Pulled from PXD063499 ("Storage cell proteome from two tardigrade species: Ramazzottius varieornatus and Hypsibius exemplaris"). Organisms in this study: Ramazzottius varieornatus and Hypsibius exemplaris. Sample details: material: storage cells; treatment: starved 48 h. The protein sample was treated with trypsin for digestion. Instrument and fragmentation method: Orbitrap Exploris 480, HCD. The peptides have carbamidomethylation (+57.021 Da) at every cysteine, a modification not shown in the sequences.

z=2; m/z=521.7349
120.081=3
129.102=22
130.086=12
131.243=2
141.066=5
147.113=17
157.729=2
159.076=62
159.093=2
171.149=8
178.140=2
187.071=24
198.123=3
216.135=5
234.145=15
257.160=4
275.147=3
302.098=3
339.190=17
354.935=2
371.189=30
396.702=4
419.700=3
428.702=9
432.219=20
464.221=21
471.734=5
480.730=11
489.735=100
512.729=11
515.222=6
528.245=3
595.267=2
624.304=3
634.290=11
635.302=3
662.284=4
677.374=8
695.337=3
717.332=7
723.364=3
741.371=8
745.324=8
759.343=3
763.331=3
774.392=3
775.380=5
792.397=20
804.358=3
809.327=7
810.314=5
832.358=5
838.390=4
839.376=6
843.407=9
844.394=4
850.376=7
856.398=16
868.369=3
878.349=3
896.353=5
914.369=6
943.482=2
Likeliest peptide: DADGRFM[Oxidation]SK, 99%
Modifications: oxidation on M7
Chemical formula: C42H67N13O16S
Precursor mass error: +0.3 ppm
Cleavages seen: 7 of 8
Neutral mass: 1041.455 Da
Annotated peaks: 120.081 [imm F], 129.102 [y1-18], 130.086 [y1-17], 147.113 [y1], 159.076 [a2], 187.071 [b2], 216.135 [y2-18], 234.145 [y2], 302.098 [b3], 339.190 [y6-64(2+)], 371.189 [y6(2+)], 396.702 [y7-64(2+)], 419.700 [y7-18(2+)], 428.702 [y7(2+)], 432.219 [y8-64(2+)], 464.221 [y8(2+)], 489.735 [prec-64(2+)], 512.729 [prec-18(2+)], 515.222 [b5], 528.245 [y4], 634.290 [a6], 662.284 [b6], 677.374 [y6-64], 723.364 [y6-18], 741.371 [y6], 745.324 [b7-64], 792.397 [y7-64], 809.327 [b7], 832.358 [b8-64], 838.390 [y7-18], 839.376 [y7-17], 856.398 [y7], 878.349 [b8-18], 896.353 [b8]